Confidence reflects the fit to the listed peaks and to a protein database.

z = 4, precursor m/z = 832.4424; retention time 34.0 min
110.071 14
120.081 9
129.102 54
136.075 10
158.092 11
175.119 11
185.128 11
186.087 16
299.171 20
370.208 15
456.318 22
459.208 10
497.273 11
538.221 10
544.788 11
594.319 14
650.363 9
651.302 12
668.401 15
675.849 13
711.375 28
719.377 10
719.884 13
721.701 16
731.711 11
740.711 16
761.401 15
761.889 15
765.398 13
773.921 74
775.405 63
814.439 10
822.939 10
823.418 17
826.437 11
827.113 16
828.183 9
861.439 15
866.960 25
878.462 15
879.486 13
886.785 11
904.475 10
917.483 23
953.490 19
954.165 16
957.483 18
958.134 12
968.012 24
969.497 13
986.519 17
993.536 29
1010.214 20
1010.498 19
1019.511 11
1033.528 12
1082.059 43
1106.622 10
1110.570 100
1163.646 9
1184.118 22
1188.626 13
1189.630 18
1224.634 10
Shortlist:
#1 NALAVFESKPMPTHWASPDIKKIDFSQIR: good, 90%
PTMs: none; Precursor error: +3.7 ppm; Matched intensity: 30%; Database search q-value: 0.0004; From protein: FeS assembly protein SufB (Amuc_0488, B2UNV6); Position in protein: 64-92; Precursor neutral mass: 3325.740 Da
Matched peaks:
Imm-H	110.071
Imm-F	120.081
a2	158.092
y1	175.119
b2	186.087
b3	299.171
b4	370.208
y5	650.363
b20³⁺	731.711
y6	765.398
y13²⁺	773.921
p-NH3⁴⁺	828.183
y7-NH3	861.439
y7	878.462
y23³⁺	904.475
y24³⁺	953.490
y25³⁺	986.519
y26³⁺	1010.214
y20²⁺	1184.118
b11	1188.626
b11 iso1	1189.630
Probable second peptide in the scan: KITIPDPNNIGPMTTWPPRKPGAIYMGGFR (4+), giving b4 456.318, b6 668.401, b9 993.536, b10 1106.622, b11 1163.646

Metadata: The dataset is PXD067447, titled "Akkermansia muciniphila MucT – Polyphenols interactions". Source organism: Akkermansia muciniphila ATCC BAA-835. Proteolysis was carried out with trypsin. For these measurements the instrument was Orbitrap Exploris 480 and fragmentation was done by HCD.